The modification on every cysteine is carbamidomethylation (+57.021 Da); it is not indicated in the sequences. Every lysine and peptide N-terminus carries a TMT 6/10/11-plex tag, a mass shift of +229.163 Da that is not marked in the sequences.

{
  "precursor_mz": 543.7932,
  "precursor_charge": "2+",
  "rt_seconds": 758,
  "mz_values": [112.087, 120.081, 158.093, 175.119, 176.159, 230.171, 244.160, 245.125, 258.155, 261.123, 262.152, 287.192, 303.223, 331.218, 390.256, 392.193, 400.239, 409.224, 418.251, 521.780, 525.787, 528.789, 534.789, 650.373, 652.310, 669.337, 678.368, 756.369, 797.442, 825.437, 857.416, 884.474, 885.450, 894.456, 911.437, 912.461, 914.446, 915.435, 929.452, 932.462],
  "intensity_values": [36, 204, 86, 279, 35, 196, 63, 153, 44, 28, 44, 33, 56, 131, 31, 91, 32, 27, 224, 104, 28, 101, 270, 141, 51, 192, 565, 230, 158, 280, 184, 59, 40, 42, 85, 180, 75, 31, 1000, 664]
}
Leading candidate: TSPYFSR (0.95)
Chemical formula: C47[13C]4H76N11[15N]O14
Theoretical neutral mass: 1085.5708 Da
Matched intensity: 60%
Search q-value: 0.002
From protein: Large ribosomal subunit protein uL18 C-terminal eukaryotes domain-containing protein (CHLRE_14g621450v5, A8HP55)
Location: 9-15
Neutral mass: 1085.572 Da
Residues the ladder does not order: P3-Y4
Peak assignments:
b4 678.37
b5 825.44
y1 175.12
precursor-H2O^2 534.79
y6 756.37
b2 418.25
immonium F 120.08
tag ion 230.17
y5 669.34
b6 912.46
a5 797.44
y2-NH3 245.13
a4 650.37
b1 331.22
y3-NH3 392.19
y1-NH3 158.09
a6 884.47
a1 303.22
y5-NH3 652.31
y2 262.15
b6-H2O 894.46
immonium R-NH3 112.09
b2-H2O 400.24
a2 390.26
internal PY 261.12
y3 409.22

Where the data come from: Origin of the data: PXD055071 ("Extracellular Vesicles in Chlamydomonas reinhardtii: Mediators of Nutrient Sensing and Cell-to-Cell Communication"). The sample derives from Chlamydomonas reinhardtii. Experimental condition: material: extracellular vesicles from culture medium. Proteins were subjected to digestion with trypsin. Mass spectrometer Orbitrap Fusion, fragmentation HCD.